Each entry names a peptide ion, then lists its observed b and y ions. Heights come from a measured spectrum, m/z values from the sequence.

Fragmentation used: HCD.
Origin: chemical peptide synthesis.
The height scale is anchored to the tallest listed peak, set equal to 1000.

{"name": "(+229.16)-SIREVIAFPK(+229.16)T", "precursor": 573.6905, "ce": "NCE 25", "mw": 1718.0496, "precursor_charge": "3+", "x": [287.692, 293.697, 317.202, 358.219, 361.226, 407.753, 464.295, 477.323, 499.813, 621.874, 721.445, 792.482, 1004.634, 1145.688], "y": [1000, 486, 125, 750, 417, 458, 625, 222, 944, 111, 625, 306, 139, 264], "label": ["y3 2+", "b3 2+", "b1", "b4 2+", "y4 2+", "b5 2+", "b6 2+", "y2", "b7 2+", "b9 2+", "y4", "y5", "y7", "b8"]}

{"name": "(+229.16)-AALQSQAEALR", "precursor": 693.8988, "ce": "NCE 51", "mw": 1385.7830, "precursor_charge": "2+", "x": [175.119, 288.203, 301.207, 359.240, 372.244, 485.328, 488.283, 559.320, 613.387, 687.378, 700.419, 774.410, 828.478, 899.515, 902.469, 1015.553, 1086.590], "y": [730, 80, 780, 210, 1000, 790, 40, 50, 430, 20, 140, 30, 90, 30, 10, 20, 20], "label": ["y1", "y2", "b1", "y3", "b2", "b3", "y4", "y5", "b4", "y6", "b5", "y7", "b6", "b7", "y8", "y9", "y10"]}

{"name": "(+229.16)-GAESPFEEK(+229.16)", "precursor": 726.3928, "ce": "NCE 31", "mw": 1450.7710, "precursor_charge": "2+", "x": [287.192, 358.229, 376.276, 487.271, 505.318, 574.303, 634.361, 781.429, 818.425, 878.482, 947.467, 965.514, 1076.510, 1094.557, 1165.594], "y": [210, 280, 750, 1000, 650, 860, 200, 90, 160, 940, 620, 790, 490, 440, 130], "label": ["b1", "b2", "y1", "b3", "y2", "b4", "y3", "y4", "b6", "y5", "b7", "y6", "b8", "y7", "y8"]}